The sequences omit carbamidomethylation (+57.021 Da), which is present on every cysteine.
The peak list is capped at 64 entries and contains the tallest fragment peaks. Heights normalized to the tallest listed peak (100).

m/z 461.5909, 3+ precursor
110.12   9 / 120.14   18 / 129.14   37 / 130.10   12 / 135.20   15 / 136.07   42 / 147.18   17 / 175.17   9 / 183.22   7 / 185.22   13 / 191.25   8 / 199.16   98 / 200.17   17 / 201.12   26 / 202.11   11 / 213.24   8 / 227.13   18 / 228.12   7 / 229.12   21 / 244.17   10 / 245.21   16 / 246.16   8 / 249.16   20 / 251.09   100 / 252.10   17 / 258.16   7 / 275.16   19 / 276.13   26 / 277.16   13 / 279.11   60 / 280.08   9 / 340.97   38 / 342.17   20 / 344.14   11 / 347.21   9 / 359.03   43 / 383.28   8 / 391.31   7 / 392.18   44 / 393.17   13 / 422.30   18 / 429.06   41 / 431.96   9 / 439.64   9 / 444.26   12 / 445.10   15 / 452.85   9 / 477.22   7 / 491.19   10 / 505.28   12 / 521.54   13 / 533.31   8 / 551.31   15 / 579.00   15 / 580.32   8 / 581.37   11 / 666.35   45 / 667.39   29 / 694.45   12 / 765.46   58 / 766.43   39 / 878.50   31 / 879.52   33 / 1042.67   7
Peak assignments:
120.14  F immonium
129.14  y1-H2O
136.07  Y immonium
147.18  y1
199.16  a2
227.13  b2
258.16  y2-NH3
275.16  y2
276.13  y4(2+)
359.03  b6(2+)
383.28  y6(2+)
422.30  y3
439.64  y7(2+)
477.22  a4
505.28  b4
521.54  y8(2+)
533.31  y4-H2O
551.31  y4
579.00  y9(2+)
666.35  y5
765.46  y6
878.50  y7
Top candidate: LIN[+0.9840]YLVDEFKK - 98%
PTMs: deamidation on N3
Theoretical neutral mass: 1381.7493 Da
Share of listed intensity explained: 42%
Bonds covered: 9 of 10
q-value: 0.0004

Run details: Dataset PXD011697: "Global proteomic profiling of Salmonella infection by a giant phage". Sample from Salmonella phage SPN3US. Experimental condition: material: cells; medium: M9CA medium with glucose. The digestion used trypsin. The instrument was Orbitrap Fusion Lumos. Fragment tolerance: 0.5 m/z.